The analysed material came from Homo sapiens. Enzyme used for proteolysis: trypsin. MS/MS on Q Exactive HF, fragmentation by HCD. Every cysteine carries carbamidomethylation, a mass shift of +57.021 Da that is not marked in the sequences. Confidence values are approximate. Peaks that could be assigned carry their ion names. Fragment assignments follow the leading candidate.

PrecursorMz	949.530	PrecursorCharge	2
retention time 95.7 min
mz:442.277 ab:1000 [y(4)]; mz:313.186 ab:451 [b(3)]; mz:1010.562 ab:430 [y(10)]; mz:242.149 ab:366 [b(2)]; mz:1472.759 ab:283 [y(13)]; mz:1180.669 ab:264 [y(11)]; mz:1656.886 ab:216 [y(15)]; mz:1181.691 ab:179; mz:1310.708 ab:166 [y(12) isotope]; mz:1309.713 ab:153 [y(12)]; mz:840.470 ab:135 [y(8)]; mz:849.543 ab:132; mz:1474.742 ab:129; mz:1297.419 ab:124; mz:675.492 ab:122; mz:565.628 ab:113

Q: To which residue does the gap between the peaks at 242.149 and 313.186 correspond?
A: The peaks are 71.037 apart, matching alanine (A) with residue mass 71.037.

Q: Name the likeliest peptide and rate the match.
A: LQALYEK[+42.0106]GLQNGVPGLR (prob. 99%)

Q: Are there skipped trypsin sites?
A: Missed cleavages: none.

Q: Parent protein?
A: L-2-hydroxyglutarate dehydrogenase, mitochondrial (L2HGDH, Q9H9P8), residues 149 to 165.

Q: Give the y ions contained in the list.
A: y4, y8, y10, y11, y12, y13 and y15.

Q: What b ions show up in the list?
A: b2 and b3.